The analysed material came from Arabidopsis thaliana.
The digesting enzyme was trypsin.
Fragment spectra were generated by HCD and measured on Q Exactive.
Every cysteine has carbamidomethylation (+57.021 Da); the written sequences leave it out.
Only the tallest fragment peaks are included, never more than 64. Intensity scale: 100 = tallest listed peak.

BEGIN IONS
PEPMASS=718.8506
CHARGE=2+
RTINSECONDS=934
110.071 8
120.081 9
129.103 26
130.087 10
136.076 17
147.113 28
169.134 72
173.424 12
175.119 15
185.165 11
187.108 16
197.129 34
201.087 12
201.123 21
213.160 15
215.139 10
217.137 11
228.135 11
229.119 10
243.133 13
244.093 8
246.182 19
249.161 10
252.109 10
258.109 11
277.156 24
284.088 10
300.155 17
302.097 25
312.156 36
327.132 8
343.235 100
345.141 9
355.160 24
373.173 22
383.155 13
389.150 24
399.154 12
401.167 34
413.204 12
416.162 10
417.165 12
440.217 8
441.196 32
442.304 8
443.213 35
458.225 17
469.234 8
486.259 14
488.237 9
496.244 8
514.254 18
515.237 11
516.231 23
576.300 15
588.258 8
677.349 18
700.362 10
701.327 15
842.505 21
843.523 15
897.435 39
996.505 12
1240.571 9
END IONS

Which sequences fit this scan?
PVDEVGYTGTGDVK (confidence 99%)

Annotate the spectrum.
  129.103 y(1)-H2O
  130.087 y(1)-NH3
  136.076 Imm-Y
  147.113 y(1)
  169.134 a(2)
  197.129 b(2)
  246.182 y(2)
  312.156 b(3)
  373.173 int(TGDV)
  401.167 int(DEVG)
  413.204 a(4)
  440.217 y(9)-H2O²⁺
  441.196 b(4)
  443.213 int(VDEV)
  576.300 y(6)
  677.349 y(7)
  897.435 y(9)
  996.505 y(10)
  1240.571 y(12)